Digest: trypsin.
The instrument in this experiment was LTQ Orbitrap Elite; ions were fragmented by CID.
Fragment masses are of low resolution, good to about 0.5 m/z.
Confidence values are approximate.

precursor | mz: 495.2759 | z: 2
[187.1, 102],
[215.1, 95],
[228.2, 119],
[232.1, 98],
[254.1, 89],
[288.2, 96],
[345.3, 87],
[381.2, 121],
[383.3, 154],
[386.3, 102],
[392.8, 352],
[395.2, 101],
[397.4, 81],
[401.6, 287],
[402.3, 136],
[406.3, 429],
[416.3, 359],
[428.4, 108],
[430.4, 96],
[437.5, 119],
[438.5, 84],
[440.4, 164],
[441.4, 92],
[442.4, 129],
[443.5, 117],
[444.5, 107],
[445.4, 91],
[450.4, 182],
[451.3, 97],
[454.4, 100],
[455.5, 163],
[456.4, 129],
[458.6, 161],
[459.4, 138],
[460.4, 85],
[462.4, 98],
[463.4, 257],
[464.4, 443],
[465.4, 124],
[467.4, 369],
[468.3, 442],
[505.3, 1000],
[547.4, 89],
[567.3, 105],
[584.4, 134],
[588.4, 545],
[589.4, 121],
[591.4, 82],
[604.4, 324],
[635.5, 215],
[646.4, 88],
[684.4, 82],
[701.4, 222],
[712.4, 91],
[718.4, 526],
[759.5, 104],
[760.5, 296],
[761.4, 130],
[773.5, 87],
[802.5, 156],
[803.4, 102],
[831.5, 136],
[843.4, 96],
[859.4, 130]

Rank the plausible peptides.
GTLNVVC(+57.02)VK
Conf.: very strong
Competing matches: n/a

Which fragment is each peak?
y3+ = 406.3, y4+ = 505.3, y5+ = 604.4, y6+ = 718.4, y7+ = 831.5, y7++ = 416.3, b6+ = 584.4, b8+ = 843.4, y6-NH3+ = 701.4, b3-H2O+ = 254.1, b6-NH3+ = 567.3

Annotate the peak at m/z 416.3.
The annotation at m/z 416.3 is y7++, which stands for the last 7 residues (LNVVCVK), charge 2+.

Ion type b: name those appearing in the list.
b6 and b8.

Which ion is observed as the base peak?
The signal at m/z 505.3 corresponds to y4+, namely the last 4 residues (VCVK), charge 1+.

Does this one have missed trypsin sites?
None present.